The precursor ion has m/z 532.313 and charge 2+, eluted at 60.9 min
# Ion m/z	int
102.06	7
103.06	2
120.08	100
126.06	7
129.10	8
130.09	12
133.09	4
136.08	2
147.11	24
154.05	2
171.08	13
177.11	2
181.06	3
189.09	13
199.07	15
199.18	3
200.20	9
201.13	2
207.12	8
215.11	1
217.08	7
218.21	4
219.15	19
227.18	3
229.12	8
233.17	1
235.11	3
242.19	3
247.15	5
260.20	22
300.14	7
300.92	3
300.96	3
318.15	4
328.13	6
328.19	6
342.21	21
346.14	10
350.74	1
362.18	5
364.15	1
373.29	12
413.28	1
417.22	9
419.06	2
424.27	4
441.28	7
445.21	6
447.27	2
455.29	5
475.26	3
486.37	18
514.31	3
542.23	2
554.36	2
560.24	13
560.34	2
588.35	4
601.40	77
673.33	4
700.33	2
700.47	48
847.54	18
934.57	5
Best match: ESFVDLLIK
Reliability: 0.99
Mods: none; Formula: C50H82N10O15; Intensity explained: 84%; Cleavages seen: 8 of 8; Measured neutral mass: 1062.611 Da; Residues whose order the peaks leave open: none
Peak identities:
120.08 → imm. F
601.40 → y5
700.47 → y6
147.11 → y1
260.20 → y2
342.21 → int DLL
219.15 → int FV-28
847.54 → y7
486.37 → y4
199.07 → b2-18
560.24 → b5-18
189.09 → a2
130.09 → y1-17
373.29 → y3
346.14 → b3-18
207.12 → int SF-28
129.10 → y1-18
229.12 → int DL
102.06 → a1
441.28 → int VDLL
217.08 → b2
328.19 → int VDL
445.21 → b4-18
362.18 → int FVD
455.29 → int DLLI
934.57 → y8
247.15 → int FV
673.33 → b6-18
424.27 → y7^2
227.18 → int LL
242.19 → y2-18
475.26 → int FVDL
199.18 → int LL-28
235.11 → int SF
201.13 → int DL-28
215.11 → int VD
364.15 → b3
350.74 → y6^2

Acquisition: Sample conditions: material: bacterial cells; medium: meat simulation medium; time: exponential growth phase. The protease here was trypsin. Peptides were fragmented with HCD and the spectra were recorded on Q Exactive HF-X.